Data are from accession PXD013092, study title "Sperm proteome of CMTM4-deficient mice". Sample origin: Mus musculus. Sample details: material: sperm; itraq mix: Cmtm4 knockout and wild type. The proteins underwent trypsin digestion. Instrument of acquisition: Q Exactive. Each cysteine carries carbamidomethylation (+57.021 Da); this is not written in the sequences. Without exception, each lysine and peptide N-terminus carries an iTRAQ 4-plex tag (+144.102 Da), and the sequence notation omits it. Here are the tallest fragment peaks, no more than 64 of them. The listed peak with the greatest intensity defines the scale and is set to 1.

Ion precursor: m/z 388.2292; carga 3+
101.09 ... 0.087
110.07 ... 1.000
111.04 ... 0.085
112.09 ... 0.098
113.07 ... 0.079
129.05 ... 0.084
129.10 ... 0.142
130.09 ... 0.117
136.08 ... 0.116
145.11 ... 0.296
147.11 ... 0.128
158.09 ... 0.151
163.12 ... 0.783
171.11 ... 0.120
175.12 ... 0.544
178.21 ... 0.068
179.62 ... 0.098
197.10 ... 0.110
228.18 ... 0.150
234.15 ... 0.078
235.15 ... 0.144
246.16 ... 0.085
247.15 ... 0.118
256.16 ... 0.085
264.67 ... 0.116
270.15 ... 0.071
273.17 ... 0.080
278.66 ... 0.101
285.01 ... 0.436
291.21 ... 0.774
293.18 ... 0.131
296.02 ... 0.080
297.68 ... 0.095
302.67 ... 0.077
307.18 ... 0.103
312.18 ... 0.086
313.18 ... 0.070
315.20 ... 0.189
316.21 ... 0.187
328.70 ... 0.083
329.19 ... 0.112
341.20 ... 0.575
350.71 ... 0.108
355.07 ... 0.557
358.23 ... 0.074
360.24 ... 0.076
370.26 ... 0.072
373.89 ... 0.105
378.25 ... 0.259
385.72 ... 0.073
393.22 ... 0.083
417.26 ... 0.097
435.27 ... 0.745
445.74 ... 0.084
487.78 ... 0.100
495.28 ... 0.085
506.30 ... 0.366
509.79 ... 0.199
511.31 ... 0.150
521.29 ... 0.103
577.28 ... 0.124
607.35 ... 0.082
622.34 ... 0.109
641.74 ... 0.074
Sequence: GRPTTAGSK
Assignment confidence: 99%
Modifications: only the fixed ones
Chemical formula: C43[13C]6H87N15[15N]2O15
Calculated monoisotopic mass: 1161.6710 Da
Precursor error: -4.5 ppm
Share of listed intensity explained: 32%
Bonds covered: 6 of 8
Organism: Mus musculus
Measured neutral mass: 1161.666 Da
Order taken from the database: G1-R2, P3-T4
Ion assignments: 112.09 -> imm(R-NH3); 145.11 -> tag ion; 179.62 -> b2²⁺; 270.15 -> b4-NH3²⁺; 291.21 -> y1; 329.19 -> b5²⁺; 341.20 -> b2-NH3; 358.23 -> b2; 360.24 -> y2-H2O; 378.25 -> y2; 393.22 -> b7²⁺; 417.26 -> y3-H2O; 435.27 -> y3; 506.30 -> y4; 607.35 -> y5